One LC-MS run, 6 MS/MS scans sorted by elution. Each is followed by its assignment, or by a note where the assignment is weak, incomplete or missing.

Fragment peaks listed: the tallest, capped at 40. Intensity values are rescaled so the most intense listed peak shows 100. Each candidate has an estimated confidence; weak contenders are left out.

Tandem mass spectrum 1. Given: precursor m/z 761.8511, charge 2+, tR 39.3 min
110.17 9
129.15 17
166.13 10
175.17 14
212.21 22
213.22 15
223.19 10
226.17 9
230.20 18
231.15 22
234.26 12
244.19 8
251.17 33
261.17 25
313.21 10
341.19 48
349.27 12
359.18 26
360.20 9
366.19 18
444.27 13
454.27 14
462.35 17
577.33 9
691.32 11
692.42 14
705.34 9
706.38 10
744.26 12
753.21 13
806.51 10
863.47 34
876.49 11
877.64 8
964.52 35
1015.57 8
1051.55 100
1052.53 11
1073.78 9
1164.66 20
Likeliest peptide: GATEISTGN[Deamidated]NDLSSR (about even); or GATEISTGNN[Deamidated]DLSSR (about even)
Peaks accounted for, assuming the first:
b2	129.15
y1	175.17
b3-H2O	212.21
b3	230.20
y2-H2O	244.19
b4-H2O	341.19
y3	349.27
b4	359.18
b4 M+1	360.20
a5 or y4-H2O	444.27
b5-H2O	454.27
y4	462.35
y5	577.33
y6	691.32
prec-H2O^2	753.21
y7	806.51
y8	863.47
y9	964.52
y10	1051.55
y10 M+1	1052.53
y11	1164.66

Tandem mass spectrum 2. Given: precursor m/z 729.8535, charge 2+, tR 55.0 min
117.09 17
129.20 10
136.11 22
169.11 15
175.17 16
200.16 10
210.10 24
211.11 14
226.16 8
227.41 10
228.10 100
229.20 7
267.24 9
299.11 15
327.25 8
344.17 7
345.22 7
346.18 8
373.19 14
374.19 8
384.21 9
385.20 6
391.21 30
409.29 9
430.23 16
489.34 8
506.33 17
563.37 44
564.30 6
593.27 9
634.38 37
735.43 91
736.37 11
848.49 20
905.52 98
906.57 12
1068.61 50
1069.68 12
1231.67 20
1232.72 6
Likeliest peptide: [Acetyl]-GQYYGITAGPAYR (less likely)
Peaks accounted for:
immonium Y	136.11
y1	175.17
a2	200.16
b2-H2O	210.10
b2	228.10
b3-H2O	373.19
b3	391.21
y3	409.29
y4-NH3	489.34
y4	506.33
y5	563.37
y5 M+1	564.30
b5-H2O	593.27
y6	634.38
y7	735.43
y7 M+1	736.37
y8	848.49
y9	905.52
y9 M+1	906.57
y10	1068.61
y10 M+1	1069.68
y11	1231.67
y11 M+1	1232.72

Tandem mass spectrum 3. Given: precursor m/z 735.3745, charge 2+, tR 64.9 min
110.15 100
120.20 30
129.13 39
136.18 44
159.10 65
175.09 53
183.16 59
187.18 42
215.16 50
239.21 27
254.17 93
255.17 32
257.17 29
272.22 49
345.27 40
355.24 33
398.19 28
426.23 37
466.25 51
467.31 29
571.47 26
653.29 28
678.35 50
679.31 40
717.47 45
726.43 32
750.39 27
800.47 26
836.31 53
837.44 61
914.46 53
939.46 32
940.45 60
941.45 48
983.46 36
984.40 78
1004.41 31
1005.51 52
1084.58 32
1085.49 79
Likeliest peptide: LSALTFSAPDYQR picked at isotope +1 (highly likely)
Theoretical neutral mass: 1467.7358 Da; Backbone bonds with an ion: 7 of 12
Peaks accounted for:
immonium F	120.20
immonium Y	136.18
y1	175.09
b2-H2O	183.16
b3-H2O	254.17
b3	272.22
y3	466.25
y5	678.35
y7	836.31
y8	983.46
y9	1084.58

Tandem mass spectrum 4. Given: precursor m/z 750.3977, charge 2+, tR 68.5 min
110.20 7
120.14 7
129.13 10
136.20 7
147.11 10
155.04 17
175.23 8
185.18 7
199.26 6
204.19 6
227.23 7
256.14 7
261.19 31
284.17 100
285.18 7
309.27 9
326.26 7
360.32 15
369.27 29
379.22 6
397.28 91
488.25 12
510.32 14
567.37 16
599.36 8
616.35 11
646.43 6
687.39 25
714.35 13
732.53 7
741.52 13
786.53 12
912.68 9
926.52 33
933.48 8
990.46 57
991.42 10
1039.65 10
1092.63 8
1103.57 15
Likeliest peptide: [Delta:H(2)C(2)]-AGELIGM[Oxidation]VAQQVGGK (highly likely)
Theoretical neutral mass: 1498.7814 Da; Backbone bonds with an ion: 13 of 14
Peaks accounted for:
y1-H2O	129.13
y1	147.11
b2	155.04
y2	204.19
a3	256.14
y3	261.19
b3	284.17
y4	360.32
a4	369.27
b4-H2O	379.22
b4	397.28
y5	488.25
b5	510.32
b6	567.37
y6-NH3	599.36
y6	616.35
y7	687.39
b7	714.35
prec-H2O^2	741.52
y8	786.53
y9	933.48
y10	990.46
y10 M+1	991.42
y11	1103.57

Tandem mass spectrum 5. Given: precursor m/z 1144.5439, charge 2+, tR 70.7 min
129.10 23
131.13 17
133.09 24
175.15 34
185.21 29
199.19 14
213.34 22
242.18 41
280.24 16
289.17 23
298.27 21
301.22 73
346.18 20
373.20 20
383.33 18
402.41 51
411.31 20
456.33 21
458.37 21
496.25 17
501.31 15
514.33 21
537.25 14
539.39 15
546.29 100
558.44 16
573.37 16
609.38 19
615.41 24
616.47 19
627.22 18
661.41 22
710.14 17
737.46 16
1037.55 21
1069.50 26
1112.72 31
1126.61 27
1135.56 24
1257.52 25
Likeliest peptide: LQTDPTVIYGMGTSYN[Deamidated]GNLSR (highly likely)
Theoretical neutral mass: 2287.0791 Da; Backbone bonds with an ion: 7 of 20
Peaks accounted for:
y1	175.15
b2	242.18
b4	458.37
b5-H2O	537.25
y5	546.29
y6	661.41
b7-H2O	737.46
y10	1069.50
prec-H2O^2	1135.56
y12	1257.52

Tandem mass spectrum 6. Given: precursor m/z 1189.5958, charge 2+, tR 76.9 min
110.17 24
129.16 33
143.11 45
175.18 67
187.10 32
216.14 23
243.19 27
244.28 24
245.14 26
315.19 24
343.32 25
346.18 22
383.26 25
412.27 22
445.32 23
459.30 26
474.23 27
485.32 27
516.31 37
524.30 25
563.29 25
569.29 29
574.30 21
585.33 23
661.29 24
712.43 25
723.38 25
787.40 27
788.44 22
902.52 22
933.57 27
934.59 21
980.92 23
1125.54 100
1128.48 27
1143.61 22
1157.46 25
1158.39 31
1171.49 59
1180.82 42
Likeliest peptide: NTSDKDMSDLQSLIAK[Carbamidomethyl]DIQAK (less likely)
Peaks accounted for:
y1-H2O	129.16
b2	216.14
y3	346.18
y4	459.30
y5	574.30
b6	661.29
y17^2	980.92
y10	1143.61
prec-H2O^2	1180.82

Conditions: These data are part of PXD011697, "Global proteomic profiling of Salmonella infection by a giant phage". In terms of species, the sample is from Salmonella phage SPN3US. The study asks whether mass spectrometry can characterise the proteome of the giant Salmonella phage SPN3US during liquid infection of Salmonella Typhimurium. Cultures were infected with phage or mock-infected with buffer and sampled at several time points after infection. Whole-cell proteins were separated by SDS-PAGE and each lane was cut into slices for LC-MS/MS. Recorded for this sample: material: cells; medium: M9CA medium with glucose. The peptides result from digestion with trypsin. Spectra were acquired on Orbitrap Fusion Lumos. Fragments were measured at unit resolution, so match them within 0.5 m/z.